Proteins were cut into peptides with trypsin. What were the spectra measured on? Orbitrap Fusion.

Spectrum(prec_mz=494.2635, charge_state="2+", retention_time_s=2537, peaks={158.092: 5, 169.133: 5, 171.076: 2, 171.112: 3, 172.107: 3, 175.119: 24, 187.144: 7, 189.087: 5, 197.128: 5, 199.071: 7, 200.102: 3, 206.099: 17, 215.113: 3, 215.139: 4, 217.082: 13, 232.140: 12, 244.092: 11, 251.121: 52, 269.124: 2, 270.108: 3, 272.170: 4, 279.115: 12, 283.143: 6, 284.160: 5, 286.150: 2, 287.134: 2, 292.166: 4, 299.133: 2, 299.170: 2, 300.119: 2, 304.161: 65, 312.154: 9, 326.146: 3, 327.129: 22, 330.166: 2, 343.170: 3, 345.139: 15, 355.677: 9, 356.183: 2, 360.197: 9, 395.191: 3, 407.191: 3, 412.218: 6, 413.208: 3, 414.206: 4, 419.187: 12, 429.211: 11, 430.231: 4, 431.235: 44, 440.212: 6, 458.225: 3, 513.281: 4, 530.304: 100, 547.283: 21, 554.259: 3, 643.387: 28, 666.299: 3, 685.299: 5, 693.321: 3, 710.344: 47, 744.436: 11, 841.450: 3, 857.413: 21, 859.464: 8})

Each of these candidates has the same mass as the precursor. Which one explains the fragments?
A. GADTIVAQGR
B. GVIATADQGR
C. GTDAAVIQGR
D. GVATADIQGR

Answer: A (GADTIVAQGR).

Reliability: confident
Fragment assignments: {"530.304": "y5", "431.235": "y4", "643.387": "y6", "175.119": "y1", "327.129": "b4-H2O", "345.139": "b4", "217.082": "internal DT", "232.140": "y2", "744.436": "y7", "244.092": "b3", "312.154": "internal DTI-H2O", "360.197": "y3", "859.464": "y8", "187.144": "internal TI-CO", "199.071": "internal DT-H2O", "440.212": "b5-H2O", "189.087": "internal DT-CO", "197.128": "internal TI-H2O", "158.092": "y1-NH3", "414.206": "y4-NH3", "215.139": "internal TI", "430.231": "y8++", "513.281": "y5-NH3", "343.170": "y3-NH3", "458.225": "b5", "200.102": "internal AQ", "841.450": "y8-H2O", "171.112": "internal VA", "215.113": "y2-NH3", "172.107": "internal AQ-CO", "299.170": "internal VAQ", "330.166": "internal DTI"}